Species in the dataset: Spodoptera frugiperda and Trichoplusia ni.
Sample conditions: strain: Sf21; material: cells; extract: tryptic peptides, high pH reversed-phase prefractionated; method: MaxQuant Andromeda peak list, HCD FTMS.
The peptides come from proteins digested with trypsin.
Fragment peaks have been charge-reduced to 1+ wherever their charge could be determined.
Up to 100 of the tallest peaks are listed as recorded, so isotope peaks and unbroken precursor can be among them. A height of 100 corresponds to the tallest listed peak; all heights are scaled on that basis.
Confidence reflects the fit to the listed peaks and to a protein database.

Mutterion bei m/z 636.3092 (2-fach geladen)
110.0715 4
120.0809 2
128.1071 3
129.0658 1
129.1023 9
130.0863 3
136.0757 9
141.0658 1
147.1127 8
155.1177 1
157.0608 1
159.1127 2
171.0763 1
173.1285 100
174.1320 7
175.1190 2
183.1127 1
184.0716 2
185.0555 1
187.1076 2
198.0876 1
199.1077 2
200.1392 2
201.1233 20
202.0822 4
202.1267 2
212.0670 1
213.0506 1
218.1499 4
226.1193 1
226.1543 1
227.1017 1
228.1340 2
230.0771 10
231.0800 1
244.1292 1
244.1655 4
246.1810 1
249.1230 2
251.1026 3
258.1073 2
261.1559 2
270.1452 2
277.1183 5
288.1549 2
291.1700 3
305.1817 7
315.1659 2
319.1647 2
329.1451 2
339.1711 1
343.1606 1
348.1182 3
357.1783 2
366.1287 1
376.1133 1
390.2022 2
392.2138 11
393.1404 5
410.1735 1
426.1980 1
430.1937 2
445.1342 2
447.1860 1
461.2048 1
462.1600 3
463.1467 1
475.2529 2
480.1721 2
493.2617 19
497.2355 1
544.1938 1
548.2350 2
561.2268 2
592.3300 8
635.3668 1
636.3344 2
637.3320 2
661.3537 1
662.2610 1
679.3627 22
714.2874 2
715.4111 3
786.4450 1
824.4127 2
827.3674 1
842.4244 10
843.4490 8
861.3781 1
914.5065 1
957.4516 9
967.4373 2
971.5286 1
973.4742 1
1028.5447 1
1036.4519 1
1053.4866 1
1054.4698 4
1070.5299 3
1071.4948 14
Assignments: a2 173.1285, y7 679.3627, b2 201.1233, y5 493.2617, y10 1071.4948, y4 392.2138, y8 842.4244, ND internal 230.0771, y1-H2O 129.1023, imm. Y 136.0757, y9 957.4516, y6 592.3300, y1 147.1127, y3 305.1817, a2 iso1 174.1320, NDY internal 393.1404, y2 218.1499, b10 1054.4698, ND-CO internal 202.0822, y1-NH3 130.0863, DYS-H2O internal 348.1182, YS internal 251.1026, b4 430.1937, b9 967.4373, NDYS internal 480.1721, LN internal 228.1340, SV-CO internal 159.1127, b3 315.1659, y3-NH3 288.1549, y2-H2O 200.1392, b2 iso1 202.1267, y5-H2O 475.2529, SV internal 187.1076, y8-H2O 824.4127, LND internal 343.1606, y7-H2O 661.3537, DYS internal 366.1287, y10-H2O 1053.4866, b2-H2O 183.1127, b10-H2O 1036.4519, ND internal iso1 231.0800
Best hit: SLNDYSVTSSAK, probability 99%
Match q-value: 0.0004; Observed mass: 1270.604 Da